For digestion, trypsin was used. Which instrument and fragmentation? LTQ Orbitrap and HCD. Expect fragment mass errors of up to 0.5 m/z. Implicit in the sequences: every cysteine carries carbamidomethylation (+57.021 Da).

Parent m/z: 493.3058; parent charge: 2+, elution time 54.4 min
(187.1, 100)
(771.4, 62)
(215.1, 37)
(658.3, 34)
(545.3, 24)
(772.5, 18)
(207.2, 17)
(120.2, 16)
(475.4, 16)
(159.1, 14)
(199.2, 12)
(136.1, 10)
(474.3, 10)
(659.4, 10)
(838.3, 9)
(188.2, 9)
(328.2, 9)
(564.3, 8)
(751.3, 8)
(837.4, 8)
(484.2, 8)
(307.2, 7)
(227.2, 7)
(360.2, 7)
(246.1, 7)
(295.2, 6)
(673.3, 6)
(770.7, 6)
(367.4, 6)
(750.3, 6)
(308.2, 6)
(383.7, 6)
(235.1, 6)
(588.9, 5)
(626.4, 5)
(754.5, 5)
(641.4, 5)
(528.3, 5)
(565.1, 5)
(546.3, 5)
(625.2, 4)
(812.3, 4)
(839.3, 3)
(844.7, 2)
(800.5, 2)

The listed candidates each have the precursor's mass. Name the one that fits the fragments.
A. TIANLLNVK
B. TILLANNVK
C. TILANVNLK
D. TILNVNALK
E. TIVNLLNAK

Answer: B (TILLANNVK). Matched fragment ions of the b and y series: 6 for A, 10 for B, 5 for C, 5 for D and 3 for E.

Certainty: confident
Assigned peaks:
ion	m/z
a2	187.1
b2	215.1
y2	246.1
b3	328.2
y3	360.2
y4	474.3
y5-17	528.3
y5	545.3
y5 13C	546.3
b6	626.4
y6-17	641.4
y6	658.3
y6 13C	659.4
y7-17	754.5
y7	771.4
y7 13C	772.5